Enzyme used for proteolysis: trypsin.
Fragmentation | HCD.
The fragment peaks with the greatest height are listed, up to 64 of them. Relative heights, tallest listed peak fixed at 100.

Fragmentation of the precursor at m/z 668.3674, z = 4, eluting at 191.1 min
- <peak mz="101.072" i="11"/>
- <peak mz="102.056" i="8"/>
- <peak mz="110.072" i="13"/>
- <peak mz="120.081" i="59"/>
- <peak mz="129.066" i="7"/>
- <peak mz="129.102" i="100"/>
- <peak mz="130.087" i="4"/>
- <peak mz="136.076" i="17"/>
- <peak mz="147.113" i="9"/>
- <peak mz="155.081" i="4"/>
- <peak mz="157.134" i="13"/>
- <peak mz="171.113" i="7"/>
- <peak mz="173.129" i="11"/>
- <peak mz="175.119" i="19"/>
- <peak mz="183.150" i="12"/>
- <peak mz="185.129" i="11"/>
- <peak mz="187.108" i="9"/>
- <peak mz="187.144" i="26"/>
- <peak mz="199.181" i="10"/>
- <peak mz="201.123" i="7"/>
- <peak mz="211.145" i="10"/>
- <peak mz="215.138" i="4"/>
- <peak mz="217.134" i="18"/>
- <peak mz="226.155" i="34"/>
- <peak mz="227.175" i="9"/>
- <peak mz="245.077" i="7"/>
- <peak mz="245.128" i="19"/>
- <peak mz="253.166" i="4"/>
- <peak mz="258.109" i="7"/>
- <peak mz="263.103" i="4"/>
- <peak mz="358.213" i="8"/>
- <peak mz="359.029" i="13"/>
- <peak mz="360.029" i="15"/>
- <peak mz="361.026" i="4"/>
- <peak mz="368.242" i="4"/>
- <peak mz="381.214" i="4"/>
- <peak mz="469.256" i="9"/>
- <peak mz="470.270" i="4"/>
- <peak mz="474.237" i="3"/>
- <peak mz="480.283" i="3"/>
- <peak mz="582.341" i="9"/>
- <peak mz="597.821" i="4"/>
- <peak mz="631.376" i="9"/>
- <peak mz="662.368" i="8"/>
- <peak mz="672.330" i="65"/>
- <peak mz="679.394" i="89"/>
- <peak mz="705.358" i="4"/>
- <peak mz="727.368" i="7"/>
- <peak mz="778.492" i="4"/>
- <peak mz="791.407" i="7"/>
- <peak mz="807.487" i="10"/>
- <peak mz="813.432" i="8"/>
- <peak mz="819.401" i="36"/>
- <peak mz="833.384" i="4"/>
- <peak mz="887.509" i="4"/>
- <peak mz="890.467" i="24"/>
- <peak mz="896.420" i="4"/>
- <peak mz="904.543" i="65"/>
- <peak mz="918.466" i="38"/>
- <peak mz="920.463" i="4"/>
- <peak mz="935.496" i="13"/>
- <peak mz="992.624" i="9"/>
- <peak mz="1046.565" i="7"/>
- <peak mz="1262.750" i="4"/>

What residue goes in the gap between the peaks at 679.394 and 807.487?
Peak-to-peak difference 128.093; matches lysine (K), residue mass 128.095.

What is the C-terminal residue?
Arginine, R.

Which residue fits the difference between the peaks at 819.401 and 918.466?
Spacing 99.065 -> valine (V), residue mass 99.068.

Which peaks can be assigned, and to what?
175.12 (y1) | 469.26 (y3) | 582.34 (y4) | 679.39 (y5) | 807.49 (y6) | 904.54 (y7) | 631.38 (y10^2) | 470.27 (b4) | 672.33 (b6) | 819.40 (b7) | 918.47 (b8) | 1046.57 (b9) | 705.36 (b12^2) | 662.37 (y5-NH3) | 887.51 (y7-NH3) | 253.17 (b2-NH3) | 791.41 (a7) | 183.15 (internal-LP-CO) | 211.15 (internal-LP) | 217.13 (internal-PF-CO) | 226.16 (internal-PK) | 245.13 (internal-PF) | 263.10 (internal-DF) | 358.21 (internal-PFL) | 102.06 (E immonium) | 120.08 (F immonium)

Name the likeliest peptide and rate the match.
LRAESDFVKFDTPFLPKPLFFR
Confidence: confident, 99%

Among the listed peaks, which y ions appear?
y1, y3, y4, y5, y6, y7 and y10.

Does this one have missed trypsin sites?
2; cleavage was missed after R2 and K9.

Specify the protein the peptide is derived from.
Ribosomal RNA processing protein 1 homolog B (RRP1B, Q14684), residues 636 to 657.